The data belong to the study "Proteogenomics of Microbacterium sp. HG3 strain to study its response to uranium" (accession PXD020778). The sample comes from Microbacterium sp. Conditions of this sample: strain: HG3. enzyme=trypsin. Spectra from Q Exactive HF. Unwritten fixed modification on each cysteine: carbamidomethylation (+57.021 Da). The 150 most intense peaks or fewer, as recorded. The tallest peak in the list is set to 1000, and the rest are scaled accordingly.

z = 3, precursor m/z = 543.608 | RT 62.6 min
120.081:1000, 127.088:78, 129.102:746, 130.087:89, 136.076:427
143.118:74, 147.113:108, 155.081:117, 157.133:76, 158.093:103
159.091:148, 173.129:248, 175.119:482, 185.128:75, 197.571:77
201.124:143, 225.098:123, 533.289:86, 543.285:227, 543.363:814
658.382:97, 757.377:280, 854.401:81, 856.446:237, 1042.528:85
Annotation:
| m/z | ion |
|---|---|
| 175.12 | y1 +R |
| 533.29 | y4 +VMQ |
| 757.38 | y6 +SH |
| 856.45 | y7 +V |
| 1042.53 | y8 +W |
| 201.12 | b2 +LS |
| 158.09 | y1-NH3 |
| 173.13 | a2 |
| 159.09 | immonium W |
Best candidate: LSPGTMWVSHVMQR
How sure: 0.90
Not ruled out: nothing close
Modified residues: none
Monoisotopic mass: 1627.7963 Da
Explained intensity: 30%
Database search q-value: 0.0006
Precursor neutral mass: 1627.802 Da
Order not shown by the fragments: L1-S2, P3-M6, S9-H10, V11-Q13